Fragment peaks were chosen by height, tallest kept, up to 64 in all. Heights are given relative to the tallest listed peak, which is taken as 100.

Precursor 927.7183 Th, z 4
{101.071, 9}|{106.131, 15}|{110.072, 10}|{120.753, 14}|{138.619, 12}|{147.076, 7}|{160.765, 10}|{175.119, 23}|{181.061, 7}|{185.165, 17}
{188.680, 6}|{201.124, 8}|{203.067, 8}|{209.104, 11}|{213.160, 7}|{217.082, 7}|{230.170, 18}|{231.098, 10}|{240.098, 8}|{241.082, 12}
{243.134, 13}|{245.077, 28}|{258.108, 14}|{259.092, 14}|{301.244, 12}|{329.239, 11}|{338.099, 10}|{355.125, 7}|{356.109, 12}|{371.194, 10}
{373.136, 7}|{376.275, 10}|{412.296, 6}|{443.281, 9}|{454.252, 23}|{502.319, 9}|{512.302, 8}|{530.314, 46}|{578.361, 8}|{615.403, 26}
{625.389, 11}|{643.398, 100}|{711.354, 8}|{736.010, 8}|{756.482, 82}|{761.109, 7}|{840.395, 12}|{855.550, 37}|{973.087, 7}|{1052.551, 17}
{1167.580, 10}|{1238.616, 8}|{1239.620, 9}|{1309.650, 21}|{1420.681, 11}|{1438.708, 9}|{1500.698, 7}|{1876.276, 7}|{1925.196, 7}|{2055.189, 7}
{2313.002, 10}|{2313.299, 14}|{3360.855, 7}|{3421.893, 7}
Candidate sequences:
1. (tmt)-VNSLIVLESDEEEDEQLVQAADLVEQEHAAR (90%)
Molecular formula: C154[13C]4H256N41[15N]O60
Calculated monoisotopic mass: 3706.8376 Da
Mass error: +1.7 ppm
Explained intensity: 77%
Backbone bonds with an ion: 14 of 30
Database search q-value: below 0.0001
Protein's organism: Drosophila melanogaster
Observed mass: 3706.844 Da
Order taken from the database: L7-Q19, L23-V24, Q26-E27, H28-A30
Peak identities:
175.12,y1
454.25,y4
711.35,y6
840.40,y7
1052.55,y9
1167.58,y10
1238.62,y11
1309.65,y12
329.24,b1
443.28,b2
530.31,b3
643.40,b4
756.48,b5
855.55,b6
1420.68,y13-NH3
512.30,b3-H2O
625.39,b4-H2O
301.24,a1
502.32,a3
615.40,a4
185.17,int IV-CO
201.12,int SL
203.07,int SD
209.10,int HA
213.16,int IV
217.08,int ES
231.10,int EE-CO
240.10,int EQ-H2O
241.08,int EE-H2O
243.13,int LE
245.08,int DE
258.11,int EQ
259.09,int EE
355.13,int DEQ-H2O
371.19,int EQL
373.14,int DEQ
101.07,imm(Q)
110.07,imm(H)
230.17,tag ion
1239.62,y11 M+1

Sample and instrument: The sample material stems from Drosophila melanogaster. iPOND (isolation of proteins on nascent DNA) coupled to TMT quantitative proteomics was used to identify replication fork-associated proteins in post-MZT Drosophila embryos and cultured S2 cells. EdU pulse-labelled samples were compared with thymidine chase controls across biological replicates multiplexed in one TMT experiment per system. Conditions of this sample: material: whole embryos; time: 3-5 h after egg laying (post-MZT); extract: iPOND streptavidin pull-down of EdU-labelled nascent chromatin; multiplexed conditions: EdU pulse and thymidine chase replicates. For digestion, trypsin was used. Fragmentation mode: HCD.